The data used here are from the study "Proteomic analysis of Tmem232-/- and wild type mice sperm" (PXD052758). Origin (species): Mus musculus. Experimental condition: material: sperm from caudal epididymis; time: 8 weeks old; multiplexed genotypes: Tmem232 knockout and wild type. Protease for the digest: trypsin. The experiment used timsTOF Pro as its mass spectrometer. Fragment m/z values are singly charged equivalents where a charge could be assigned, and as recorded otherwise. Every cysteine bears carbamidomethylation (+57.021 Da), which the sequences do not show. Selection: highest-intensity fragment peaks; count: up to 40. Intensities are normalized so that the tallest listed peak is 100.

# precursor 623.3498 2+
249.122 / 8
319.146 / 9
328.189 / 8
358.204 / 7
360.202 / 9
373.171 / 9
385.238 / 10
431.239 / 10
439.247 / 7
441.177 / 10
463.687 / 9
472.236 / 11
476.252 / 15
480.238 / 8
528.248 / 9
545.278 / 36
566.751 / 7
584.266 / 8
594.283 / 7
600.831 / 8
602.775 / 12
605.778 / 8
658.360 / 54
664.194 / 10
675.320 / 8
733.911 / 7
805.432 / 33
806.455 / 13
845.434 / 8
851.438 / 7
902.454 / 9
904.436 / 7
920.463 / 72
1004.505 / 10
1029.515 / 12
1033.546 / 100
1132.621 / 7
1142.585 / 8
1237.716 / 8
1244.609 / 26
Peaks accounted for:
internal-VLD: 328.189
y4: 360.202
y5: 431.239
y6-NH3: 528.248
y6: 545.278
y7: 658.360
y8: 805.432
y9-H2O: 902.454
y9: 920.463
y10: 1033.546
y11: 1132.621
Assignment: LVLDFINAGGAR
Estimated probability: 99%
Modifications: none | Molecular formula: C56H92N16O16 | Mass error: -2.1 ppm | Explained intensity: 55% | Bonds covered: 8 of 11 | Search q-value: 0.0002 | Source protein: Kelch-like protein 42 (Klhl42, Q8BFQ9) | Location: 63-74 | Residues whose order the peaks leave open: G9-R12